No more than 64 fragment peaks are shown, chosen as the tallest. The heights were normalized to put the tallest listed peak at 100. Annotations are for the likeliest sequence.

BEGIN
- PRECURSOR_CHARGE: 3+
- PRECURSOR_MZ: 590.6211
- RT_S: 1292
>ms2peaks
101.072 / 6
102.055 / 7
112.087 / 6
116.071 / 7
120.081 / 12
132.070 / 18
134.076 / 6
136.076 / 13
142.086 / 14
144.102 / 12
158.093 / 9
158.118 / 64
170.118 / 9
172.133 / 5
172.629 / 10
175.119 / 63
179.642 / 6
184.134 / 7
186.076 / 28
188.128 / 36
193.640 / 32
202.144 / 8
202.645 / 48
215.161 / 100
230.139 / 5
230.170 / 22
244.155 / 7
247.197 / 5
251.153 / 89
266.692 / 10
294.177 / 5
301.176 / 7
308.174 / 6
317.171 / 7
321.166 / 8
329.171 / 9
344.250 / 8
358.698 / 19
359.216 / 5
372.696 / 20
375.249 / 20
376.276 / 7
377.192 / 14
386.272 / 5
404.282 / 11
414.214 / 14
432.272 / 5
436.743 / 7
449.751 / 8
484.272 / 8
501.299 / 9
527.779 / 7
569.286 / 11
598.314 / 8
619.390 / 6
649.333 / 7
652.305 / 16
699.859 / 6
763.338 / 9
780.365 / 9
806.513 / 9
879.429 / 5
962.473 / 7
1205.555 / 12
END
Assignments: {"175.119": "y(1)", "652.305": "y(5)", "780.365": "y(6)", "879.429": "y(7)", "386.272": "b(1)", "193.640": "b(1)++", "501.299": "b(2)", "251.153": "b(2)++", "308.174": "b(3)++", "372.696": "b(4)++", "158.093": "y(1)-NH3", "763.338": "y(6)-NH3", "962.473": "y(8)-CH4SO", "1205.555": "y(10)-CH4SO", "484.272": "b(2)-NH3", "598.314": "b(3)-NH3", "569.286": "precursor-CH4SO+++", "101.072": "immonium Q", "102.055": "immonium E", "112.087": "immonium R-NH3", "120.081": "immonium F", "230.170": "intact tag"}
Assignment: (tmt)-RN(deam)NEM(ox)VQFNTDR - confident, 99%
Modified residues: a TMT 6/10/11-plex tag on the N-terminus, deamidation on N2 and oxidation on M5 | Chemical formula: C69[13C]4H117N22[15N]O26S | Precursor error: +2.8 ppm | Share of listed intensity explained: 38% | From protein: Myotilin (Myot, Q9JIF9) | Protein positions: 382-393 | Protein's organism: Mus musculus | Precursor neutral mass: 1768.841 Da

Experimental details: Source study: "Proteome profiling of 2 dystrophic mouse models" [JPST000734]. Biological source: Mus musculus. The sample: strain: C57BL/6 background; material: tibialis anterior muscle; health: mixed: healthy and Duchenne muscular dystrophy models; time: 80 weeks of age; multiplexed genotypes: wild type, mdx, mdx52 (3 mice each); fraction: IEF fraction 41. The protease here was trypsin. Mass spectrometer: Q Exactive. Fragmentation method: HCD.